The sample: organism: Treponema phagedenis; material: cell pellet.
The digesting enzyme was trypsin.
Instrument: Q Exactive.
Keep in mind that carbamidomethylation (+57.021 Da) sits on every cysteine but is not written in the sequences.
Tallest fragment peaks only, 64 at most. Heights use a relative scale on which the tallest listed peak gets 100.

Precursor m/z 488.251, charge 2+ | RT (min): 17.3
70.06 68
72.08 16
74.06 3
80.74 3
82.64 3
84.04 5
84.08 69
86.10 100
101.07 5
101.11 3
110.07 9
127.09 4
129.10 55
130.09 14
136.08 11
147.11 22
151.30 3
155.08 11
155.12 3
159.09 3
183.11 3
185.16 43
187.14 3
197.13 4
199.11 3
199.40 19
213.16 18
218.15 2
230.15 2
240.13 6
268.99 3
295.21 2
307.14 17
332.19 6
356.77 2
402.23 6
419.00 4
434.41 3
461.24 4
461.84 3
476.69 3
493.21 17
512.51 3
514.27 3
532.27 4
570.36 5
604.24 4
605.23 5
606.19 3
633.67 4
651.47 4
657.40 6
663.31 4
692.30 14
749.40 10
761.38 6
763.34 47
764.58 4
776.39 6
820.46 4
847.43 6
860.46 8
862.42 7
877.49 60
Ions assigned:
ion	m/z
y1 +K	147.11
y2 +C	307.14
y4 +GE	493.21
y6 +AQ	692.30
y7 +A	763.34
b2 +IV	213.16
y1-H2O	129.10
y1-NH3	130.09
y5-NH3	604.24
a2	185.16
V immonium	72.08
E-H2O immonium	84.04
K-NH3 immonium	84.08
L/I immonium	86.10
Q immonium	101.07
K immonium	101.11
Top candidate: IVAAQGECK [0.99]
Modified residues: only the fixed ones | Formula: C40H70N12O14S | Calculated monoisotopic mass: 974.4855 Da | Explained intensity: 56%
Likely also present: KALMAENAK [z=2] - y2 218.15, y3 332.19, y4 461.24, y5 532.27, y6 663.31, y7 776.39, y8 847.43